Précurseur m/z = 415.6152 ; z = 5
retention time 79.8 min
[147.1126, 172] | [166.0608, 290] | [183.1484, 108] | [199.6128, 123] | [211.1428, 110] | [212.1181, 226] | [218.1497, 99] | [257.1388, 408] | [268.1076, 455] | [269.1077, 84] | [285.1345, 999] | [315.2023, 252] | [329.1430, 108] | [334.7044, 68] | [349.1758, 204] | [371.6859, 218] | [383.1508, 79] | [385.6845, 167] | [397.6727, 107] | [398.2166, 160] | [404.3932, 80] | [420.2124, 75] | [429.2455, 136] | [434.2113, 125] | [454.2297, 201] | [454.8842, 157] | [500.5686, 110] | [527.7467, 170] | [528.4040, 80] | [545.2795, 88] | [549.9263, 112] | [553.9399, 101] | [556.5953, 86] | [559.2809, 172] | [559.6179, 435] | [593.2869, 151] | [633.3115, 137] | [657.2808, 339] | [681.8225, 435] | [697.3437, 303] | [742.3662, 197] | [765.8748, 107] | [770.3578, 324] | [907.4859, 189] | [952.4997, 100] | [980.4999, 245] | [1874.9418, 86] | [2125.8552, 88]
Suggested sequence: LFHPC[+57.0215]RENIPLHMNPAK (prob. 0.99)
Modifications: carbamidomethylation on C5
Molecular formula: C92H144N28O23S2
Calculated mass: 2073.0401 Da
Error: -0.2 ppm
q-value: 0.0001
Observed mass: 2073.040 Da
Identified fragments:
m/z 147.11: y1
m/z 199.61: b3++
m/z 218.15: y2
m/z 315.20: y3
m/z 349.18: y6++
m/z 383.15: internal-HMN
m/z 398.22: b3
m/z 429.25: y4
m/z 454.23: internal-ENIP
m/z 527.75: b8++
m/z 559.62: y14+++
m/z 593.29: internal-PLHMN
m/z 657.28: internal-PC[+57.0215]REN
m/z 697.34: y6
m/z 770.36: internal-PC[+57.0215]RENI
m/z 907.49: y8

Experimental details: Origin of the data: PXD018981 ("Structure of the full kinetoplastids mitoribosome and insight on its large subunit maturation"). The study covers Leishmania tarentolae and Trypanosoma cruzi cruzi. Digestion of the proteins employed trypsin. MS used: Q Exactive.